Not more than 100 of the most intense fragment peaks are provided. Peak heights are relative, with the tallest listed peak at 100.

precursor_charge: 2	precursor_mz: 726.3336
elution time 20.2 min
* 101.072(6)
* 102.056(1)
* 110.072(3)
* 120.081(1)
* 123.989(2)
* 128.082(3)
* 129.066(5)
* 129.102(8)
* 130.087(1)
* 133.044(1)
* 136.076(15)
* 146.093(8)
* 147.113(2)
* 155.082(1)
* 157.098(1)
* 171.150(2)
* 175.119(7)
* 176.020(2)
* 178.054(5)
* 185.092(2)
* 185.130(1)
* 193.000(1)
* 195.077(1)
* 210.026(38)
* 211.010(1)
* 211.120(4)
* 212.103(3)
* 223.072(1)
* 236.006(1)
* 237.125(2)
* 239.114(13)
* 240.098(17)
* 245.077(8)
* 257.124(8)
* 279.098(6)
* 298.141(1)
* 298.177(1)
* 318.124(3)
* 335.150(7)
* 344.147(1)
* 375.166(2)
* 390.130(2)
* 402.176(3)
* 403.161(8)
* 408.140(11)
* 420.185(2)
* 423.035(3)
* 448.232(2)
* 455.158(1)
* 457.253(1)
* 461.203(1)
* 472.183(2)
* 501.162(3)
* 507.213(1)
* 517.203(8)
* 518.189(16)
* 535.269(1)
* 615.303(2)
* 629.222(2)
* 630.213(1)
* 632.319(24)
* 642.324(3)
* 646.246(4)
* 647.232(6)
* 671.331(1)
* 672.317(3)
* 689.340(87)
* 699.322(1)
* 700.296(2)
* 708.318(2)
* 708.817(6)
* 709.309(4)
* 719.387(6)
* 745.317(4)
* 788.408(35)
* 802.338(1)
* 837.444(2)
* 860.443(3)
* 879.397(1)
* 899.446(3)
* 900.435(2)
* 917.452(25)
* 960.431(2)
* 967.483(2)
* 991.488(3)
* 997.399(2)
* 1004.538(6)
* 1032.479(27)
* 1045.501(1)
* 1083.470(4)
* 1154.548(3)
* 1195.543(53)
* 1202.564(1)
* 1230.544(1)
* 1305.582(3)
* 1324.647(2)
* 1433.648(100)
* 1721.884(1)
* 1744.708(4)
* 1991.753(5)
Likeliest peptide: QQYDEVGPSIC(cam)R
Confidence: 99%
Modified residues: carbamidomethylation on C11; Molecular formula: C60H94N18O22S; Theoretical neutral mass: 1450.6511 Da; Error: +1.1 ppm; Matched intensity: 61%; Bonds covered: 10 of 11; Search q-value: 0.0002; From protein: Actinrelated protein 3, putative (ACA1_396540, L8HDK5); Residues: 407-418; Species: Acanthamoeba castellanii; Order not shown by the fragments: none
Peak identities: [(101.072, "a1"), (102.056, "Imm-E"), (129.102, "VG-CO internal"), (133.044, "Imm-C(cam)"), (136.076, "Imm-Y"), (155.082, "GP internal"), (157.098, "VG internal"), (175.119, "y1"), (185.092, "PS internal"), (239.114, "b2-H2O"), (240.098, "b2-NH3"), (245.077, "DE internal"), (257.124, "b2"), (279.098, "YD internal"), (298.177, "PSI internal"), (318.124, "y2-NH3"), (335.150, "y2"), (344.147, "DEV internal"), (390.130, "YDE-H2O internal"), (402.176, "b3-H2O"), (403.161, "b3-NH3"), (408.140, "YDE internal"), (420.185, "b3"), (448.232, "y3"), (517.203, "b4-H2O"), (518.189, "b4-NH3"), (535.269, "y4"), (632.319, "y5"), (646.246, "b5-H2O"), (647.232, "b5-NH3"), (671.331, "y6-H2O"), (672.317, "y6-NH3"), (689.340, "y6"), (745.317, "b6-H2O"), (788.408, "y7"), (802.338, "b7-H2O"), (899.446, "y8-H2O"), (917.452, "y8"), (1032.479, "y9"), (1195.543, "y10"), (1305.582, "y11-H2O")]

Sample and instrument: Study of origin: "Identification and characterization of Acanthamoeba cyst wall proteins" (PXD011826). Species: Acanthamoeba castellanii str. Neff. Recorded for this sample: strain: Neff; material: purified mature cyst walls. Enzyme used for proteolysis: trypsin.